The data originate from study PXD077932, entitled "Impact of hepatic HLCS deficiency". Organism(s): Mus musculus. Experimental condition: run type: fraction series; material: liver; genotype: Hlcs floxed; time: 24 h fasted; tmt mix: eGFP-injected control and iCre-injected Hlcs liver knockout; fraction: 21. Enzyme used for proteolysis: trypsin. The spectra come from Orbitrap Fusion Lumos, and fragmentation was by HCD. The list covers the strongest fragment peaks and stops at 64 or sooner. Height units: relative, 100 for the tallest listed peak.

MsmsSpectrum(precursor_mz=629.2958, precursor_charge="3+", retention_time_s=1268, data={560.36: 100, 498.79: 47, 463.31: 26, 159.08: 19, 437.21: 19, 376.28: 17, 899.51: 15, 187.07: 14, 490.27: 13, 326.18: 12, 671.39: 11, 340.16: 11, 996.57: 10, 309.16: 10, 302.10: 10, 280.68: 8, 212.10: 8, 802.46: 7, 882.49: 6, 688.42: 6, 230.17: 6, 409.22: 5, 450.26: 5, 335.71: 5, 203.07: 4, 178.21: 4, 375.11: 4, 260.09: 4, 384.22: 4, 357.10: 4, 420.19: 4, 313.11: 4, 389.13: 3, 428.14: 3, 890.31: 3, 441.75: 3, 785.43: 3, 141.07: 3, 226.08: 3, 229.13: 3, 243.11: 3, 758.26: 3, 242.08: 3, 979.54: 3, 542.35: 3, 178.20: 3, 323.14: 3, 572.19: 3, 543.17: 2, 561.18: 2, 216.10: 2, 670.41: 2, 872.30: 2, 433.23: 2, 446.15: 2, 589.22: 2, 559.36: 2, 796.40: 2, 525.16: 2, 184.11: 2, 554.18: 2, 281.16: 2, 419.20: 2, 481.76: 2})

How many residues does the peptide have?
The peptide is 16 residues long.

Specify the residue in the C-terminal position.
Lysine (K)

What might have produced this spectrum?
DADSGDSQNPPNQPSK(+229.16)
Confidence: very high

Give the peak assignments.
560.36 y_3 | 498.79 y_7^2+ | 463.31 y_2 | 159.08 a_2 | 437.21 internal-QNPP | 376.28 y_1 | 899.51 y_6 | 187.07 b_2 | 490.27 y_7-NH3^2+ | 671.39 y_4-NH3 | 340.16 internal-QNP | 996.57 y_7 | 309.16 internal-NPP | 302.10 b_3 | 280.68 y_3^2+ | 212.10 internal-NP | 802.46 y_5 | 882.49 y_6-NH3 | 688.42 y_4 | 230.17 intact tag | 450.26 y_6^2+ | 335.71 y_4-H2O^2+ | 203.07 internal-DS | 375.11 internal-DSGD | 260.09 internal-DSG | 389.13 b_4 | 428.14 b_5-H2O | 890.31 b_9 | 441.75 y_6-NH3^2+ | 785.43 y_5-NH3 | 243.11 internal-QN | 758.26 b_8-H2O | 242.08 internal-DSG-H2O | 979.54 y_7-NH3 | 542.35 y_3-H2O | 543.17 b_6-H2O | 561.18 b_6 | 216.10 internal-SQ | 670.41 y_4-H2O | 872.30 b_9-H2O | 446.15 b_5 | 184.11 internal-NP-CO

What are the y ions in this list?
y1, y2, y3, y4, y5, y6 and y7.

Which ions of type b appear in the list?
b2, b3, b4, b5, b6 and b9.

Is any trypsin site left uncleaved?
No, none.

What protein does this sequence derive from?
Trans-Golgi network integral membrane protein 1 (Tgoln1, Q62313), residues 25 to 40; the same sequence is also encoded elsewhere (other genes: 1).